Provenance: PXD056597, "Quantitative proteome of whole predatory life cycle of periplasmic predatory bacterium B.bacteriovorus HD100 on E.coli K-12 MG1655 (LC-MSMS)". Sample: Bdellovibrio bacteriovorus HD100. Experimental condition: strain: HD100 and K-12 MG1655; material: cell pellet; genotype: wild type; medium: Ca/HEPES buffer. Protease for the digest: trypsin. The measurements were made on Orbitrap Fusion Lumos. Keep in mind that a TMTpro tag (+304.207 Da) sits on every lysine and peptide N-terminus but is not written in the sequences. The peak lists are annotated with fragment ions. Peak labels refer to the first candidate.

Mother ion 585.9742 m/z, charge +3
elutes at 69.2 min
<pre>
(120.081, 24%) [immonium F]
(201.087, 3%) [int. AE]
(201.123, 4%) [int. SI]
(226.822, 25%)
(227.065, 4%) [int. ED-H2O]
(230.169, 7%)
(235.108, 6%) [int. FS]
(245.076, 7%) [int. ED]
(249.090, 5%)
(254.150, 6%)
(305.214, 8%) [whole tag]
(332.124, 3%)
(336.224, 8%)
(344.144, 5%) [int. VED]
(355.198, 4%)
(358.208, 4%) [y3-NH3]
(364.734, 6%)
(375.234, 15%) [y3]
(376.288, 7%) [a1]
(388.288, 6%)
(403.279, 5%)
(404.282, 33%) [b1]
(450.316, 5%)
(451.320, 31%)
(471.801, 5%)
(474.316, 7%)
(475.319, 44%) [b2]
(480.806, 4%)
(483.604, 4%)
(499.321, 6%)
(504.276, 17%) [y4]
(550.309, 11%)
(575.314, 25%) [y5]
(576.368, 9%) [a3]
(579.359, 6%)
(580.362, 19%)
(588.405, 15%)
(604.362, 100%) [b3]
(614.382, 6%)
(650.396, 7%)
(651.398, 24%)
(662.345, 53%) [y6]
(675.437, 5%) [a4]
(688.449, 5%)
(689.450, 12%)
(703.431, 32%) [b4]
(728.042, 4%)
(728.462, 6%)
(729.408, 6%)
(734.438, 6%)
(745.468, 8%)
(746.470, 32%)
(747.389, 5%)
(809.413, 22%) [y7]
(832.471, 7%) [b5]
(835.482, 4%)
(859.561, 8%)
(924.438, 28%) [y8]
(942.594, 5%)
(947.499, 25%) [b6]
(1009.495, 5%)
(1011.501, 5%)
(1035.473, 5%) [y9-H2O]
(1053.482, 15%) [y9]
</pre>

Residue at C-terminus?
The residue is arginine (R).

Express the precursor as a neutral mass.
By the relation M = (m/z − 1.00728) × 3, M is 1754.901 Da.

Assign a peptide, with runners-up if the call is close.
VAEVEDFSAESIR
Est. probability: 99%
Other candidates: none found

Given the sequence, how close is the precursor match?
The error is -0.2 ppm relative to the theoretical m/z of 585.9743.

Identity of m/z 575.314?
m/z 575.314 is labelled y5, which refers to the last 5 residues (AESIR), charge 1+.

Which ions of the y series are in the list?
y3, y4, y5, y6, y7, y8 and y9.

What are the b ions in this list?
b1, b2, b3, b4, b5 and b6.